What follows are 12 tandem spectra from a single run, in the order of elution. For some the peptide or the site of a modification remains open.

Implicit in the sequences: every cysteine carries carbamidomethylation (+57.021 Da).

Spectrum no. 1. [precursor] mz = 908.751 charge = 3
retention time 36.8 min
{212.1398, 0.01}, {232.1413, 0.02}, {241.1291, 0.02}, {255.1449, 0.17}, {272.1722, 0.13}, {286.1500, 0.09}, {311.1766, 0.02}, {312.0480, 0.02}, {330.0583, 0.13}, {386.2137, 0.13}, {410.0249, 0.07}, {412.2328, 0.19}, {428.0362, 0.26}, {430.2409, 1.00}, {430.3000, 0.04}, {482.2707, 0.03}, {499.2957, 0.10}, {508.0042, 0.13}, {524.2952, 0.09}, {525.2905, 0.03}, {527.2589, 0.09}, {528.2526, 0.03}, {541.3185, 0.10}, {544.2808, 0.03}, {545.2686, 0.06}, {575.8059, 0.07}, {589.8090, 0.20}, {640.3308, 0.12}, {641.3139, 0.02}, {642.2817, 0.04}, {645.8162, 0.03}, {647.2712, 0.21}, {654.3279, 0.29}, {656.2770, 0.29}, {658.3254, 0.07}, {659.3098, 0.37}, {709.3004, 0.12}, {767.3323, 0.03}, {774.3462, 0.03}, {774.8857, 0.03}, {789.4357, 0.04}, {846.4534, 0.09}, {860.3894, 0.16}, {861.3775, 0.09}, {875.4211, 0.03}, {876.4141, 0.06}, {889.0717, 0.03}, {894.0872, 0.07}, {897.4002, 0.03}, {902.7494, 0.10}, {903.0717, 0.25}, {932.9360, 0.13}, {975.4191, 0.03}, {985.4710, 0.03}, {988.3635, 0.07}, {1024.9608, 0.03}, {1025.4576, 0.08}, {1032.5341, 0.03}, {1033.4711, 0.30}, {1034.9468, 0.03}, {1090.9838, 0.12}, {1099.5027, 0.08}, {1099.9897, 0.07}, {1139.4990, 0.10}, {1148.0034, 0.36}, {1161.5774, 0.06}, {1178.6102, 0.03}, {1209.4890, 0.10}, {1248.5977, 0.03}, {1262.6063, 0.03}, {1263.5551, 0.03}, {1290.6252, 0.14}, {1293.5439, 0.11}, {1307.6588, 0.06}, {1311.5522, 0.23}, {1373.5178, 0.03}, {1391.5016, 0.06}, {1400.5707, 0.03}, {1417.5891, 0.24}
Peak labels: y2 +PR 272.1722, y4 +GT 430.2409, y5 +N[+0.9840] 545.2686, y6 +N 659.3098, y7 +D 774.3462, y8 +S 861.3775, y9 +N 975.4191, y14 1417.5891, y14++ 709.3004, b2 +RE 286.1500, b4 +VR 541.3185, b9++ 525.2905, b10 +E 1178.6102, b10++ 589.8090, b11 +E 1307.6588, b11++ 654.3279, b14++ +PGS 774.8857, b16++ +SN 875.4211, b19++ +NSD 1033.4711, b21++ +NN[+0.9840] 1148.0034, y2-NH3 255.1449, y4-H2O 412.2328, y5-H2O 527.2589, y6-NH3 642.2817, y14-NH3 1400.5707, y20-H2O++ 1034.9468, b4-NH3 524.2952, b5-NH3++ 311.1766, b7-NH3 789.4357, b8-NH3 846.4534, b9-NH3 1032.5341, b10-NH3 1161.5774, b11-NH3 1290.6252, b11-NH3++ 645.8162, b19-NH3++ 1024.9608, b21-NH3++ 1139.4990, prec-H2O+++ 902.7494, prec-NH3+++ 903.0717, int. EVRP 482.2707, b19-NH3++ iso1 1025.4576
Proposed peptide: REVRPPAGWEEPGSSNNSDNN[+0.9840]GTPR, probability 0.98
Order not fixed by the main ion series: R1-E2, V3-R4, P5-W9, P12-S14, S15-N16, G22-T23, P24-R25

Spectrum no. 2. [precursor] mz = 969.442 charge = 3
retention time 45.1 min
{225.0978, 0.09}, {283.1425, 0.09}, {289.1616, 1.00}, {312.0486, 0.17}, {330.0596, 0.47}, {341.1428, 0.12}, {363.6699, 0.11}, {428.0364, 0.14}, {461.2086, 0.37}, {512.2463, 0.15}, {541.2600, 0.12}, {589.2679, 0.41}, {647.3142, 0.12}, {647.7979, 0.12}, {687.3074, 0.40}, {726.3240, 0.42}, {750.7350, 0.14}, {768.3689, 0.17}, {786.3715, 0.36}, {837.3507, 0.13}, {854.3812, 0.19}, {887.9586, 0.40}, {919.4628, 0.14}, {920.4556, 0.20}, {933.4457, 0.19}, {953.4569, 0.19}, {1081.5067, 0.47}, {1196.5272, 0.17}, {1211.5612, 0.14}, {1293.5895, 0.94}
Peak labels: y2 +NR 289.1616, y4 +GD 461.2086, y5 +Q 589.2679, y6 +H 726.3240, y6++ 363.6699, y7 +Q 854.3812, y8 +V 953.4569, y10 +GA 1081.5067, y10++ 541.2600, y11 +D 1196.5272, y12 +P 1293.5895, b6 687.3074, b7 +V 786.3715, b8 +F 933.4457, y7-NH3 837.3507, b7-H2O 768.3689, int. SH 225.0978, int. PDGA 341.1428
Proposed peptide: LSDSHFVFYNNTTSPDGAVQHQGDNR, probability 0.90
Order not fixed by the main ion series: L1-F6, Y9-S14, G17-A18, G23-D24, N25-R26

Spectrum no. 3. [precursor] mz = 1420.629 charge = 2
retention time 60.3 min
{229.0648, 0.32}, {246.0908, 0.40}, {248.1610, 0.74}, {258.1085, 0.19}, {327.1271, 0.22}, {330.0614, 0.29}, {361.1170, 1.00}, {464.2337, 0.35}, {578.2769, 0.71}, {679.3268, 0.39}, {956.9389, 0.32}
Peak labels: y2 +TK 248.1610, y4 +SE 464.2337, y5 +N 578.2769, y6 +T 679.3268, b2 +NM 246.0908, b3 +D 361.1170, b2-NH3 229.0648, int. EQ 258.1085
Proposed peptide: NMDLEQECEQLREELNETNSETK with an M+1 precursor, probability 0.85
Order not fixed by the main ion series: N1-M2, L4-E17, S20-E21, T22-K23

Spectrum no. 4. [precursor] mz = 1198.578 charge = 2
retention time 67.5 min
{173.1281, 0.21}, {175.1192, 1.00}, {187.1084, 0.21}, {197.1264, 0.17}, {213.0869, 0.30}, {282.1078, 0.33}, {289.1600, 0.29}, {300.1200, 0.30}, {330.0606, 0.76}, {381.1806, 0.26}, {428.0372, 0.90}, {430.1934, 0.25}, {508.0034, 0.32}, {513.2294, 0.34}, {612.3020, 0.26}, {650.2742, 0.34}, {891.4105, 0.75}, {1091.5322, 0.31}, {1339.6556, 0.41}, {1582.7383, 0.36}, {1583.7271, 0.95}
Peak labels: y1 +R 175.1192, y4 +WCE 650.2742, y6 +QI 891.4105, y8 +TV 1091.5322, y10 +FT 1339.6556, y12 +NE 1582.7383, a2 173.1281, int. PDS-H2O 282.1078, int. PDS 300.1200, int. PDSVN 513.2294, int. PDSVNV 612.3020
Proposed peptide: SIPDSVNVNEFTTVQIWCER with an M+2 precursor, probability 0.85
Order not fixed by the main ion series: S1-V8, N9-E10, F11-T12, T13-V14, Q15-I16, W17-E19

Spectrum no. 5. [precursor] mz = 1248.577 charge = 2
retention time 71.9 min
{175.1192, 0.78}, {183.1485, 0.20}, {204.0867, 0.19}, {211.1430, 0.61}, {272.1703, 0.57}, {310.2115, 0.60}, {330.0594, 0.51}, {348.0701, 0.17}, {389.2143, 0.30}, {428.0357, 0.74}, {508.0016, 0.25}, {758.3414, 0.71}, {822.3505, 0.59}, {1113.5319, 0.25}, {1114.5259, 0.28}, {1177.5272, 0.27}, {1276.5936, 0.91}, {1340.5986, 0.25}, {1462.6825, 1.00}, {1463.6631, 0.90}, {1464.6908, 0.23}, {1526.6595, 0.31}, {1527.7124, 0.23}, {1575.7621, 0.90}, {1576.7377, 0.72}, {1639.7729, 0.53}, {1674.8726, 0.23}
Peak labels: y1 +R 175.1192, y3 +VD 389.2143, y7 822.3505, y10 +NQL 1177.5272, y11 +Y 1340.5986, y12 +W 1526.6595, y13 +L 1639.7729, b8 758.3414, y10-CH4SO 1113.5319, y11-CH4SO 1276.5936, y12-CH4SO 1462.6825, y13-CH4SO 1575.7621, int. PLV 310.2115, y10-CH4SO iso1 1114.5259
Proposed peptide: SNN[+0.9840]GSSPLVLWYNQLGM[+15.9949]NDVDR, probability 0.70; alternatively SN[+0.9840]NGSSPLVLWYNQLGM[+15.9949]NDVDR, probability 0.20

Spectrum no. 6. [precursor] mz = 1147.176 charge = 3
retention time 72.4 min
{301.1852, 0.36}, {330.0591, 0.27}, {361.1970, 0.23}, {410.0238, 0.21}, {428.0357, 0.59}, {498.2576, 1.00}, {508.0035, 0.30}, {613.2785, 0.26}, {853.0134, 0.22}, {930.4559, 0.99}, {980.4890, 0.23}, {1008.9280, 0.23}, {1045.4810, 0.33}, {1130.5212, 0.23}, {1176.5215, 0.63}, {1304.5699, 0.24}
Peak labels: y2 +WR 361.1970, y3 +H 498.2576, y4 +D 613.2785, y7 +GFL 930.4559, y8 +D 1045.4810, y9 +M 1176.5215, y10 +Q 1304.5699
Proposed peptide: GKYDHHLLEDYTEEEFQQMDGFLDHWR with an M+1 precursor, probability 0.85
Order not fixed by the main ion series: G1-Q17, G21-L23, W26-R27

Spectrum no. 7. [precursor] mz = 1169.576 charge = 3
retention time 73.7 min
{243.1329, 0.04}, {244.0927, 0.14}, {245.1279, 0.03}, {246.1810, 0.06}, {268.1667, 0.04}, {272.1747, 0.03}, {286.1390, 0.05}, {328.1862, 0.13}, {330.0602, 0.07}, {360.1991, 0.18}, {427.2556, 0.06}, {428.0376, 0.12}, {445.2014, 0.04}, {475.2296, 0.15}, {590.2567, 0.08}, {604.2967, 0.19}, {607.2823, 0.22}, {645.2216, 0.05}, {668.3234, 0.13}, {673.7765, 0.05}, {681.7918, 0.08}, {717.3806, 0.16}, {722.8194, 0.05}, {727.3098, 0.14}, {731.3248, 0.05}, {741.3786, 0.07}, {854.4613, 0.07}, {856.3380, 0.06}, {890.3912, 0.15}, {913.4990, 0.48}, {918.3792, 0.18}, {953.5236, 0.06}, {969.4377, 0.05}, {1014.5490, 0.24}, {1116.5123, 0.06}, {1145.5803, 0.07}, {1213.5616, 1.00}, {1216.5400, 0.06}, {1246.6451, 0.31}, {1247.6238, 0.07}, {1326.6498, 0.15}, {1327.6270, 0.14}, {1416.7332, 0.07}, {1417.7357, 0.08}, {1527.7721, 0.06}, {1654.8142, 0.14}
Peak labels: y2 +VK 246.1810, y6 604.2967, y7 +I 717.3806, y9 +PV 913.4990, y10 +T 1014.5490, b3 +LVD 328.1862, b4 +V 427.2556, b7 +AQD 741.3786, b8 +L 854.4613, b9 +V 953.5236, int. EGG 244.0927, int. DVA 286.1390
Proposed peptide: LVDVAQDLVVTEDDCGTLEGITM[+15.9949]TPVIEGGDVK with an M+2 precursor, probability 0.90
Order not fixed by the main ion series: L1-D3, A5-D7, V10-M23, P25-V26, E28-D31, V32-K33

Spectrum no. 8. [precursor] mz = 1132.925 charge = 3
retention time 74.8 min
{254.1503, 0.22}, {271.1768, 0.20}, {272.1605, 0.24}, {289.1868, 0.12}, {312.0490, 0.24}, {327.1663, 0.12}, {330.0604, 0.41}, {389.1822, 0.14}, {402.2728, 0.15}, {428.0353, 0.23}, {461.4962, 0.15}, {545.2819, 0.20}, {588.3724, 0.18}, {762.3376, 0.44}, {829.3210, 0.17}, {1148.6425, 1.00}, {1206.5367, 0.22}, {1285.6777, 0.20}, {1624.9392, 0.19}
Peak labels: y3 +AAK 289.1868, y4 +L 402.2728, y6 +SV 588.3724, y11 1148.6425, y12 +H 1285.6777, y15 +LLL 1624.9392, b3 +GIT 272.1605, y3-H2O 271.1768, b3-H2O 254.1503, int. TQP 327.1663
Proposed peptide: GITQPTPTFSACYGAAFLLLHPTQYASVLAAK with an M+2 precursor, probability 0.60

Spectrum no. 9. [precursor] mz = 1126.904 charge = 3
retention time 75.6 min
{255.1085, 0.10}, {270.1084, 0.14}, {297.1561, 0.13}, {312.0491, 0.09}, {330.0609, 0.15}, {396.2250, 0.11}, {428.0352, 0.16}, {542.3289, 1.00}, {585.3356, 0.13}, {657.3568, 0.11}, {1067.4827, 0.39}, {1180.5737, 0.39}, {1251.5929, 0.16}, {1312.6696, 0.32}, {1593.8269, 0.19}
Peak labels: y5 542.3289, y6 +D 657.3568, y12 1312.6696, y15 +PAI 1593.8269, b10 1067.4827, b11 +L 1180.5737, b12 +A 1251.5929, int. PQA 297.1561, int. PQAV 396.2250
Proposed peptide: HPLAVSSMDELAN[+0.9840]GTFLPAIGEIDQLDPQAVK with an M+1 precursor, probability 0.55

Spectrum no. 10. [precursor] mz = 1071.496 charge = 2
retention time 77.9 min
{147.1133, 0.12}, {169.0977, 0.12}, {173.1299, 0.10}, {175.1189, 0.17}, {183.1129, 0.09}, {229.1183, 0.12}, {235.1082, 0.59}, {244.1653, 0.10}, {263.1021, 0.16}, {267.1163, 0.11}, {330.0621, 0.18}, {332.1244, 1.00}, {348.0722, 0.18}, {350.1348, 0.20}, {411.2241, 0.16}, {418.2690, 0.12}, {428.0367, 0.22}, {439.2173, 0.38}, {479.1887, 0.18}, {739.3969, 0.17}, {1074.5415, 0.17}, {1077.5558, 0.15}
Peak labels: y1 +K 147.1133, y4 +GLT 418.2690, y7 +SFS 739.3969, y10 +GMF 1074.5415, b2 +DF 263.1021, b3 +S 350.1348, b3-H2O 332.1244, b4-H2O 479.1887, a2 235.1082
Proposed peptide: DFSFISQQN[+0.9840]GMFSFSGLTK, probability 0.85
Order not fixed by the main ion series: D1-F2, F4-N9, G10-F12, S13-S15, G16-T18

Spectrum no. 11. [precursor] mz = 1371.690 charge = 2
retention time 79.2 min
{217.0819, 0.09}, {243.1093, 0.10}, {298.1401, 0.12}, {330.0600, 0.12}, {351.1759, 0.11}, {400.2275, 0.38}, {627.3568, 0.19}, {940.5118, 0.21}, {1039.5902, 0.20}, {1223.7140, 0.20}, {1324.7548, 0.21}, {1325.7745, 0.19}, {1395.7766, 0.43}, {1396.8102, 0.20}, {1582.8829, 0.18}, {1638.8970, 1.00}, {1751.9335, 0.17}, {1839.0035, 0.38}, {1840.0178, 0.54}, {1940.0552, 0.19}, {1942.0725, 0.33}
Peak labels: y3 +PQR 400.2275, y5 +IN 627.3568, y8 +LAE 940.5118, y9 +V 1039.5902, y11 +AL 1223.7140, y12 +T 1324.7548, y13 +A 1395.7766, y15 +GW 1638.8970, y17 +SI 1839.0035, y18 +T 1940.0552, y17 iso1 1840.0178
Proposed peptide: N[+0.9840]GSYPSGHTSIGWATALVLAEINPQR with an M+2 precursor, probability 0.85
Order not fixed by the main ion series: N1-H8, S10-I11, G12-W13, A16-L17, L19-E21, I22-N23, P24-R26

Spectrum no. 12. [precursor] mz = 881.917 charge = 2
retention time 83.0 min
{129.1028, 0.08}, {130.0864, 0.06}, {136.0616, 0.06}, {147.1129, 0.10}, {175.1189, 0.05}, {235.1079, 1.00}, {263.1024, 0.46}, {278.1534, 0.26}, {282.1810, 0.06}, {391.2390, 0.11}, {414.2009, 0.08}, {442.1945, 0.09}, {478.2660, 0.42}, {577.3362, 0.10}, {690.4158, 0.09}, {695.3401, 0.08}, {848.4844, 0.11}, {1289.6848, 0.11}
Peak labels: y1 +K 147.1129, y2 +M 278.1534, y3 +L 391.2390, y4 +S 478.2660, y5 +V 577.3362, y6 +L 690.4158, y8 +GT 848.4844, b2 +DF 263.1024, y1-H2O 129.1028, y1-NH3 130.0864, y13-H3PO4 1289.6848, a2 235.1079
Proposed peptide: DFIDS[+79.9663]SGLGTLVSLMK, probability 0.55; alternatively DFIDSS[+79.9663]GLGTLVSLMK, probability 0.40

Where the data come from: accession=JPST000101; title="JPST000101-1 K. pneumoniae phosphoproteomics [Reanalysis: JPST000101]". Biological source: Klebsiella pneumoniae. Phosphoproteomics of bacteria using a phosphopeptide enrichment protocol designed to identify over 1000 phosphopeptides from a single bacterial sample, used to define serine/threonine phosphorylation motifs. Sample details: extract: phosphopeptide enrichment. Digestion: trypsin. Instrument used: TripleTOF 5600.